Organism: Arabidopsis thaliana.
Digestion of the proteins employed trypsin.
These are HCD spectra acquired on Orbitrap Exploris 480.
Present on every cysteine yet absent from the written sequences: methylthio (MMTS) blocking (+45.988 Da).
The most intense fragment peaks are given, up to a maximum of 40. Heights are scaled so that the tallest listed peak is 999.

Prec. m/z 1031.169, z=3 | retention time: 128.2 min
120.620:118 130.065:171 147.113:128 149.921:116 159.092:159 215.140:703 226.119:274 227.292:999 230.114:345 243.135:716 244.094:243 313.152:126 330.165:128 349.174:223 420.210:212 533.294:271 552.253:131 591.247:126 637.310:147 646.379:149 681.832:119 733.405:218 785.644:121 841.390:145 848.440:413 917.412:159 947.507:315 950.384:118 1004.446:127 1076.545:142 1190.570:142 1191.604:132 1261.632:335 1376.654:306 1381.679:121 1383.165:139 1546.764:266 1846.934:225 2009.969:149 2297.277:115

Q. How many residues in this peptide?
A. It has 27 residues.

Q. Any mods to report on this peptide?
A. Nope.

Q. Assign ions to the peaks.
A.
147.113,y1 +K
349.174,y3 +SD
420.210,y4 +A
533.294,y5 +L
646.379,y6 +I
733.405,y7 +S
848.440,y8 +D
947.507,y9 +V
1076.545,y10 +E
1261.632,y12 +AN
1376.654,y13 +D
1546.764,y15 +GI
1381.679,y24^2+
243.135,b2 +IE
330.165,b3 +S
215.140,a2
226.119,int. PQ
244.094,int. NE
313.152,int. SPQ
159.092,imm. W

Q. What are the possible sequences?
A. IESPQYDIHYWLGIDANEVDSILASDK [0.99]

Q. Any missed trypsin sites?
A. The peptide contains none.

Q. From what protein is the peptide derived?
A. Villin-1 (VLN1, O81643), residues 58 to 84 (not unique: other genes encoding it, 4).

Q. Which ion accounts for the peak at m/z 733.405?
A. Ion: y7. m/z: 733.405. Corresponds to the last 7 residues (SILASDK), charge 1+.

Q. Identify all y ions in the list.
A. y1, y3, y4, y5, y6, y7, y8, y9, y10, y12, y13, y15 and y24.